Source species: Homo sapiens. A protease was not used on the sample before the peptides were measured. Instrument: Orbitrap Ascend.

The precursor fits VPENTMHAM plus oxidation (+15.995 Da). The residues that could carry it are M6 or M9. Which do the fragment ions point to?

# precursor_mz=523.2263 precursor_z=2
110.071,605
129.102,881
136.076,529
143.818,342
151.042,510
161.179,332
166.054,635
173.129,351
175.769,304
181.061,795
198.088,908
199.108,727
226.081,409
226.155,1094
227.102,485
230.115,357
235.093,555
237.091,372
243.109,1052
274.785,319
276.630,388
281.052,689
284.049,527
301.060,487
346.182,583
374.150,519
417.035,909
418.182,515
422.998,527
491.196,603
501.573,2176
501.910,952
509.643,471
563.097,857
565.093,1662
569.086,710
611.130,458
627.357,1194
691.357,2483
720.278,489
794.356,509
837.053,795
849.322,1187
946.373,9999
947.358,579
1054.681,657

Putting the modification on M9 matches y_1 at 166.054, y_2 at 237.091 and y_3 at 374.150; putting it on M6 does not. The modification lies on M9, hence VPENTMHAM(+15.99).

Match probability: 98%
Ions assigned: 166.054 [y_1]; 237.091 [y_2]; 374.150 [y_3]; 720.278 [y_6]; 849.322 [y_7]; 946.373 [y_8]; 110.071 [imm H]